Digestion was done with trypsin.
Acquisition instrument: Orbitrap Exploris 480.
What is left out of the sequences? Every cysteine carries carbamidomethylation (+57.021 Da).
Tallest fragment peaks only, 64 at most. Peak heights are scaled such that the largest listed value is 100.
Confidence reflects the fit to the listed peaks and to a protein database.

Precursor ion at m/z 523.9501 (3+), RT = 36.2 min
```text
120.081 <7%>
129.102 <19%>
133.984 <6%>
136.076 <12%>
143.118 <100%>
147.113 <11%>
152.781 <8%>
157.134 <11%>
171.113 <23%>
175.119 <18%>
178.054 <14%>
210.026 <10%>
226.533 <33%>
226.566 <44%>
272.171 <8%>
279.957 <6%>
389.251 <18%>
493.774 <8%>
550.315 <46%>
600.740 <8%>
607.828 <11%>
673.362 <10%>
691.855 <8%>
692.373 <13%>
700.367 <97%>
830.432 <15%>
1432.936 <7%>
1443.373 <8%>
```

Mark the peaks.
143.12,a(2)
700.37,y(12) 2+
550.32,y(9) 2+
171.11,b(2)
389.25,y(3)
175.12,y(1)
830.43,y(7)
607.83,y(10) 2+
691.86,y(12)-NH3 2+
493.77,y(8) 2+

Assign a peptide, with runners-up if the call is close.
GIGQDIRPQTDLTR, probability 99%

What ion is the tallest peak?
The annotation at m/z 143.118 is a(2), which stands for the first 2 residues (GI), charge 1+, minus CO.